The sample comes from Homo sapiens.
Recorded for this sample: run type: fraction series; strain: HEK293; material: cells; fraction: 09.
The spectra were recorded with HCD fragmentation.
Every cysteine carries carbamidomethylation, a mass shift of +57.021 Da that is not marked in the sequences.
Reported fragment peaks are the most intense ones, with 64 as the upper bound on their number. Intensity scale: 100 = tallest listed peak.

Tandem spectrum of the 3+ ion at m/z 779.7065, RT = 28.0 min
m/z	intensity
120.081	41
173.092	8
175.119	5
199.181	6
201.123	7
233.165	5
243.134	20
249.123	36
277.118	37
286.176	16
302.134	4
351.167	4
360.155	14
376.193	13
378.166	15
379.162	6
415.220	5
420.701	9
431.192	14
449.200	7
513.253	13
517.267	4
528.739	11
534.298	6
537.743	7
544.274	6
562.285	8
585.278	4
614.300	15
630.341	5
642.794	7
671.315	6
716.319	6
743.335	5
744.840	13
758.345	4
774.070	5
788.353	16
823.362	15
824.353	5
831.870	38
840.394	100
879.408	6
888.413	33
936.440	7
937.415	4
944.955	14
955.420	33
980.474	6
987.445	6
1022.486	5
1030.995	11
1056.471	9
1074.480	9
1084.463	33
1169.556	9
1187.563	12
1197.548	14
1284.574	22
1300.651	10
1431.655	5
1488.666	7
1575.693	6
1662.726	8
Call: FETALLSSGFSLEDPQ[+0.9840]THSNR (99%)
Modified residues: deamidation on Q16
Molecular formula: C101H153N27O37
Monoisotopic mass: 2336.0921 Da
Precursor error: +2.4 ppm
Bond coverage: 18 of 20
Protein match: Heat shock protein HSP 90-beta (HSP90AB1, P08238)
What each peak is: imm F (120.081), TA internal (173.092), y1 (175.119), LS internal (201.123), LE internal (243.134), a2 (249.123), b2 (277.118), TAL internal (286.176), ETA internal (302.134), b3-H2O (360.155), y3 (376.193), b3 (378.166), SSGF internal (379.162), ETAL internal (415.220), y7^2 (420.701), b4-H2O (431.192), b4 (449.200), y4 (513.253), b5-H2O (544.274), b5 (562.285), y5 (614.300), y11^2 (642.794), y6 (743.335), y13^2 (744.840), y14^2 (788.353), y7-NH3 (823.362), y15^2 (831.870), y7 (840.394), y16-H2O^2 (879.408), y16^2 (888.413), y17-NH3^2 (936.440), y8-H2O (937.415), y17^2 (944.955), y8 (955.420), y18^2 (980.474), y19-NH3^2 (1022.486), y19^2 (1030.995), y9 (1084.463), y10 (1197.548), y11 (1284.574), y12 (1431.655), y13 (1488.666), y14 (1575.693), y15 (1662.726)